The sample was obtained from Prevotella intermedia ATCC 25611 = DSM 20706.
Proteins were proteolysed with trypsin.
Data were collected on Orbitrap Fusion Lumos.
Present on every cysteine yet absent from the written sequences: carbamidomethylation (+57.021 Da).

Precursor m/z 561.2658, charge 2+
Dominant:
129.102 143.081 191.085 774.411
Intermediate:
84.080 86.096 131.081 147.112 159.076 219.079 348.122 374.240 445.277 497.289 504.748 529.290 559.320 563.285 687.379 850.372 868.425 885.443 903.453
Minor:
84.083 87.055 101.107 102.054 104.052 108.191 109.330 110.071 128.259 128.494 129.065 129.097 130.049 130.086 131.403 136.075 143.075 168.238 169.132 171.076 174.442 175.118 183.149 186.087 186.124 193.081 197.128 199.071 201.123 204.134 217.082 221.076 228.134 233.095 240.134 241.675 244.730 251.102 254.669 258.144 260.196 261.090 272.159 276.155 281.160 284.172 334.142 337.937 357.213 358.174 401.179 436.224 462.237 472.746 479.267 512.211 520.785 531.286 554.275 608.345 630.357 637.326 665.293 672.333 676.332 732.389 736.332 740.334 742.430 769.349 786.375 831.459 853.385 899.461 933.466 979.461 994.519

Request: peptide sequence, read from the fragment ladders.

Neutral precursor mass: 1120.517 Da, from m/z 561.2658 at charge 2+.

y fragments, read from the C-terminus, starting with one water and one proton (19.018):
y1 147.112: +128.094 = K
y2 260.196: +113.084 = L/I
y3 374.240: +114.044 = N
y4 445.277: +71.037 = A
y5 559.320: +114.043 = N
y6 630.357: +71.037 = A
y7 687.379: +57.022 = G
y8 774.411: +87.032 = S
y9 903.453: +129.042 = E
Taking the last y ion from MH+ leaves 218.07 = maybe A + M(+15.99), or M + S; order not shown

b ions: N-terminus first, starting mass one proton (1.007):
b2 219.079: +218.072 = maybe A + M(+15.99), or M + S; order not shown
b3 348.122: +129.043 = E

These singly charged ions give only part of the sequence: (218.072 Da)ESGANANLK. Mass does not tell L from I, so L stands for either.

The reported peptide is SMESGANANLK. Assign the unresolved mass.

SM weighs 218.073, for the gap of 218.072.
Total: 1120.518 Da calculated, 1120.517 Da from the precursor.

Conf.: 99%
Assigned peaks: 147.112 -> y1; 260.196 -> y2; 374.240 -> y3; 445.277 -> y4; 559.320 -> y5; 630.357 -> y6; 687.379 -> y7; 774.411 -> y8; 903.453 -> y9; 219.079 -> b2; 348.122 -> b3; 129.102 -> y1-18; 130.086 -> y1-17; 357.213 -> y3-17; 885.443 -> y9-18; 191.085 -> a2; 84.080 -> K-17 immonium; 86.096 -> L/I immonium; 87.055 -> N immonium; 101.107 -> K immonium; 102.054 -> E immonium; 104.052 -> M immonium